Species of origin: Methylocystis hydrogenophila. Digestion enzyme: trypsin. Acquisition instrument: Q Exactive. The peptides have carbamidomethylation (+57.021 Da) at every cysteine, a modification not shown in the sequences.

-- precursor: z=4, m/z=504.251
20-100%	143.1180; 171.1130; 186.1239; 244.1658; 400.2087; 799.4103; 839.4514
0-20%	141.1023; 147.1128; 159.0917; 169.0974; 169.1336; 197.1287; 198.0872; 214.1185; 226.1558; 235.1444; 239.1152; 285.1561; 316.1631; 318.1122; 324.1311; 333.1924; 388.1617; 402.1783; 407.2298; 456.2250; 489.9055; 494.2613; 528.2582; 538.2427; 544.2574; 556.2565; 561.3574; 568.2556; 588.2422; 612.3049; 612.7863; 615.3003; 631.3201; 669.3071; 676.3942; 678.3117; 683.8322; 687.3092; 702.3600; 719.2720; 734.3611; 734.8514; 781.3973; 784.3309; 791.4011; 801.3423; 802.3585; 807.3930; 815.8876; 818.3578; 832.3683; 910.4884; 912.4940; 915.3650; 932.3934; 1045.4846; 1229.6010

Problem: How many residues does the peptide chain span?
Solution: 18 residues.

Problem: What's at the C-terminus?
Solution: Lysine (K).

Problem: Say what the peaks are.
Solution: y1 147.1128; y2 244.1658; y3 407.2298; y4 494.2613; y5 631.3201; y5++ 316.1631; y6 702.3600; y7 799.4103; y7++ 400.2087; y8 912.4940; y11 1229.6010; y11++ 615.3003; y12++ 683.8322; y12+++ 456.2250; y13++ 734.3611; y13+++ 489.9055; y14++ 815.8876; y14+++ 544.2574; b2 171.1130; b3 285.1561; y2-H2O 226.1558; y7-H2O 781.3973; a2 143.1180; internal-PA-CO 141.1023; internal-PA 169.0974; internal-NV-CO 186.1239; internal-NV 214.1185; internal-TH 239.1152; internal-GEM 318.1122; internal-HGE 324.1311; internal-HSY 388.1617; internal-YTH 402.1783

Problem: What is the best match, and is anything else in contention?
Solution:
  GINVYTHGEMLPAHSYPK, 99%

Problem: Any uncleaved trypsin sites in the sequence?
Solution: The peptide contains none.